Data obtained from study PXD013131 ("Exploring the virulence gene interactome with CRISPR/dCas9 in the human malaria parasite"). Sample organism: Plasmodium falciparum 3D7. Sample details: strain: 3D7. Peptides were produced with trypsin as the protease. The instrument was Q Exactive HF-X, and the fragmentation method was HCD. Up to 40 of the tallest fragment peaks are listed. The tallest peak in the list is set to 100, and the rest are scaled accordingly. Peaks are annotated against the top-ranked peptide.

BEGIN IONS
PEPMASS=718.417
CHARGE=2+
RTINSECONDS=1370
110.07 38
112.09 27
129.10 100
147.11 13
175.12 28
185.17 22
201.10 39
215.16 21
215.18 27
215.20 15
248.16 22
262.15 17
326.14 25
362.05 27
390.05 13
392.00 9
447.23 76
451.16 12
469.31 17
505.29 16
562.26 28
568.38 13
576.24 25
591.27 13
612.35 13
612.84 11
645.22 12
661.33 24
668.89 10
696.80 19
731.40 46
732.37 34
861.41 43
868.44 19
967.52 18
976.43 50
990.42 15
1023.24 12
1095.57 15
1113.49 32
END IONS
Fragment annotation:
147.11 → y1
248.16 → y2
505.29 → y5
731.40 → y7
868.44 → y8
967.52 → y9
1095.57 → y10
612.35 → y11^2
668.89 → y12^2
469.31 → b4
568.38 → b5
129.10 → y1-18
185.17 → a2
110.07 → imm H
Likeliest peptide: VLKQVHPETGVTK (very high, 99%)
Molecular formula: C64H110N18O19; Calculated mass: 1434.8195 Da; Cleavages seen: 9 of 12; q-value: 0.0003; Neutral mass: 1434.819 Da; Residues whose order the peaks leave open: P7-E8, T9-V11